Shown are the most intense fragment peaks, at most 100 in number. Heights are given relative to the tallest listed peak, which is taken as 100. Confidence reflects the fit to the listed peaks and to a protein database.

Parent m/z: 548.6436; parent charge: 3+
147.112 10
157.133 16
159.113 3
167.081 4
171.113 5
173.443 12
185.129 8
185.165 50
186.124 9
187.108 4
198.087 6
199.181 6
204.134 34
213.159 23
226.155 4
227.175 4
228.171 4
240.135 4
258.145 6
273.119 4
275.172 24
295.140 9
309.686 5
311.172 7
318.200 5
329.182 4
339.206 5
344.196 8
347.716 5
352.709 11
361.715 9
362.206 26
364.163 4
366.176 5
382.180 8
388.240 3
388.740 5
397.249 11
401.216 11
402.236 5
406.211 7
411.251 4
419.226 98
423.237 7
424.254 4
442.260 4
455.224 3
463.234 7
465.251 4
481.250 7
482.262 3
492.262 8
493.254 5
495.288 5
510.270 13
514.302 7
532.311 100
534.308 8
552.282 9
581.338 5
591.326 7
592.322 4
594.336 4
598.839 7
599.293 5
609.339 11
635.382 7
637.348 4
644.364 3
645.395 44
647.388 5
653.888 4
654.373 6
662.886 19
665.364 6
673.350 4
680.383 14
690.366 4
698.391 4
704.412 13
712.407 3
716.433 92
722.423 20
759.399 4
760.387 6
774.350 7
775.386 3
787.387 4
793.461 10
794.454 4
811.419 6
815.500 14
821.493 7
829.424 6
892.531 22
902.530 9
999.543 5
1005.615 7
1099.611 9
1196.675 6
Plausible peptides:
#1 LVKP[Oxidation]C[Carbamidomethyl]QSVAILGSAGK (50%)
#2 another sequence or form (50%)
Observed mass: 1642.909 Da
Interpreted peaks: y6 532.311; y5 419.226; y8 716.433; a2 185.165; y7 645.395; y2 204.134; y4 362.206; y3 275.172; b2 213.159; AI-28 internal 157.133; y9 815.500; y5-18 401.216; y1 147.112; y10 902.530; y2-18 186.124; AI internal 185.129; y4-18 344.196; y6-18 514.302; b7-18^2 406.211; b7 829.424; IL-28 internal 199.181; y3-17 258.145; b7-18 811.419; VA internal 171.113; b9 999.543; IL internal 227.175; LGSA internal 329.182; VK internal 228.171; GSAG internal 273.119; y2-17 187.108

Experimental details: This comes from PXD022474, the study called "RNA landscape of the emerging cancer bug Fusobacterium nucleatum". Derived from Fusobacterium nucleatum subsp. nucleatum ATCC 23726. Recorded for this sample: strain: ATCC 23726. Proteolytic enzyme: trypsin. The spectra come from Orbitrap Fusion, and fragmentation was by HCD.